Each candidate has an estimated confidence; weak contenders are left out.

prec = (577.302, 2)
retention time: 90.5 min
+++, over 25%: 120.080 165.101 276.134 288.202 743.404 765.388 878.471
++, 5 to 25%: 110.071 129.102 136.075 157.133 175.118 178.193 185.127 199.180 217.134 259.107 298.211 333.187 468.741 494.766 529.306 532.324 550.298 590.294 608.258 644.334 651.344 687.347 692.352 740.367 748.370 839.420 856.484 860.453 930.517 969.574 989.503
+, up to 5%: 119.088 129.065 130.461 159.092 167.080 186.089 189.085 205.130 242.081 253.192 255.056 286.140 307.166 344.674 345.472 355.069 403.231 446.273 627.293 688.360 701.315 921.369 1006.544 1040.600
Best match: FQINTFDLR
ID confidence: very high
Modifications: none | Molecular formula: C53H80N14O15 | Monoisotopic mass: 1152.5928 Da | Explained intensity: 51% | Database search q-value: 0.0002 | From protein: Lysosome-associated membrane glycoprotein 2 (LAMP2, P13473) | Position in protein: 343-351 | Protein's organism: Homo sapiens | Specificity: one end was not made by the enzyme | Residues whose order the peaks leave open: F1-Q2
Matched peaks:
| m/z | ion |
|---|---|
| 175.118 | y1 |
| 288.202 | y2 |
| 403.231 | y3 |
| 550.298 | y4 |
| 651.344 | y5 |
| 765.388 | y6 |
| 878.471 | y7 |
| 276.134 | b2 |
| 860.453 | y7-H2O |
| 989.503 | y8-NH3 |
| 494.766 | y8-H2O++ |
| 259.107 | b2-NH3 |
| 120.080 | Imm-F |

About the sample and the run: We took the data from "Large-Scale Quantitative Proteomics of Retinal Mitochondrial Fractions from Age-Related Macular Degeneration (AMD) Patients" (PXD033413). The sample was sourced from Homo sapiens. Sample details: material: retinal pigment epithelium, organelle-enriched fraction; clinical group: early AMD (Minnesota Grading System stage 2). Cleaved with trypsin. Note that the instrument was Orbitrap Fusion Lumos.